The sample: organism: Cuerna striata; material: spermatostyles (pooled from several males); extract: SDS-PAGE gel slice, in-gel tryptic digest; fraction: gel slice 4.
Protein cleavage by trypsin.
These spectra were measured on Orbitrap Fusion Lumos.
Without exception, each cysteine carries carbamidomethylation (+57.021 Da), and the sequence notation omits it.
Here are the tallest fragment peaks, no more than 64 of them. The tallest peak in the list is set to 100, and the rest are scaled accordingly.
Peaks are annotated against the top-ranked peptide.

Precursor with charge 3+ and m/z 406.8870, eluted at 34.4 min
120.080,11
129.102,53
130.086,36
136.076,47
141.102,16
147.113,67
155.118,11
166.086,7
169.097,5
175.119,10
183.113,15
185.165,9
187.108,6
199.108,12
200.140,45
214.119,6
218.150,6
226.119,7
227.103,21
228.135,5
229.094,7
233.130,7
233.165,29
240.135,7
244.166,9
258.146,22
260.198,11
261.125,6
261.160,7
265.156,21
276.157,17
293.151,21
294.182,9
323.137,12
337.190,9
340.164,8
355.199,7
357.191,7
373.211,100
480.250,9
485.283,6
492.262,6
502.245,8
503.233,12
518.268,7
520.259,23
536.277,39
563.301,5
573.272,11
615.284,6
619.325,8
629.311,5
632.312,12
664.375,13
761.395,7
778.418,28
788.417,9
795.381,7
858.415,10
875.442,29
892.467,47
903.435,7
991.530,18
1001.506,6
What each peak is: y3 (373.211) | y1 (147.113) | y1-18 (129.102) | y7 (892.467) | immonium Y (136.076) | a2 (200.140) | y4 (536.277) | y1-17 (130.086) | y7-17 (875.442) | y6 (778.418) | int NNKY (520.259) | y2-18 (258.146) | int PE (227.103) | y8 (991.530) | y2 (276.157) | y5 (664.375) | int PE-28 (199.108) | int NNK (357.191) | y6-17 (761.395) | int YP-28 (233.130) | int NN (229.094) | y3-18 (355.199) | y4-18 (518.268) | int VN (214.119) | y3^2 (187.108) | int YP (261.125) | b2 (228.135)
First choice: NLVNNKYPEK (prob. 99%)
Mass error: -1.0 ppm
Matched intensity: 65%
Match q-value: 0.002
Order taken from the database: N1-L2